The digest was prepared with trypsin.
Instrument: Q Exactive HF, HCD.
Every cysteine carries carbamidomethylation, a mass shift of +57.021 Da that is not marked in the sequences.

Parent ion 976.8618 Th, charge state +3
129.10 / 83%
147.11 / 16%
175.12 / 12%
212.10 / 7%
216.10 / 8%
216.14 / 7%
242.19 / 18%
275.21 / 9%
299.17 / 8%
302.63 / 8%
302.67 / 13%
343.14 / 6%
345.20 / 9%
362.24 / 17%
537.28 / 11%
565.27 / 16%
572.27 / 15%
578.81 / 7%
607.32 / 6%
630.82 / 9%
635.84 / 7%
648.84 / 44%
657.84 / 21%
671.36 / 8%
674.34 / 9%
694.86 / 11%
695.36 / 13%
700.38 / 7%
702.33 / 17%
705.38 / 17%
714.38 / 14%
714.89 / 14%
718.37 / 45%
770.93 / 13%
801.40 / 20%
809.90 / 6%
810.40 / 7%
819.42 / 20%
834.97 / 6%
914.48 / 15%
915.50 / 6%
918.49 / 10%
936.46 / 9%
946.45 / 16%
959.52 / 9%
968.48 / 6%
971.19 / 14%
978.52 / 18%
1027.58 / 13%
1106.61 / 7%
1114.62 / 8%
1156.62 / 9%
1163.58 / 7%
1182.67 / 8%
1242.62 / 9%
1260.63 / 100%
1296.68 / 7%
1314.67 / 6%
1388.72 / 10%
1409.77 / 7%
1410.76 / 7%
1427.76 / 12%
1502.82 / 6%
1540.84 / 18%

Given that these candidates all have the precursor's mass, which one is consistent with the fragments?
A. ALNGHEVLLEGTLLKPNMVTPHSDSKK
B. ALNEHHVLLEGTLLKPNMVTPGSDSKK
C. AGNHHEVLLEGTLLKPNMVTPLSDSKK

Option B: ALNEHHVLLEGTLLKPNMVTPGSDSKK. The b and y ions that match come to 5 for A, 28 for B and 3 for C.

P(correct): 99%
Matched peaks: 129.10 is y(1)-H2O, 147.11 is y(1), 212.10 is internal-PN, 216.14 is internal-SK, 242.19 is internal-LK, 275.21 is y(2), 299.17 is b(3), 343.14 is internal-PNM, 362.24 is y(3), 537.28 is a(5), 565.27 is b(5), 572.27 is internal-PGSDSK, 578.81 is b(10)++, 607.32 is b(11)++, 630.82 is y(12)++, 648.84 is b(12)-H2O++, 657.84 is b(12)++, 674.34 is a(6), 694.86 is y(13)++, 695.36 is y(13)++ M+1, 702.33 is b(6), 705.38 is b(13)-H2O++, 714.38 is b(13)++, 714.89 is b(13)++ M+1, 718.37 is y(7), 770.93 is b(14)++, 801.40 is b(7), 819.42 is y(8), 834.97 is b(15)++, 914.48 is b(8), 918.49 is y(9), 971.19 is precursor-NH3+++, 1027.58 is b(9), 1156.62 is b(10), 1163.58 is y(11), 1182.67 is y(22)++, 1242.62 is y(12)-H2O, 1260.63 is y(12), 1296.68 is b(12)-H2O, 1314.67 is b(12), 1388.72 is y(13), 1409.77 is b(13)-H2O, 1410.76 is b(13)-NH3, 1427.76 is b(13), 1540.84 is b(14)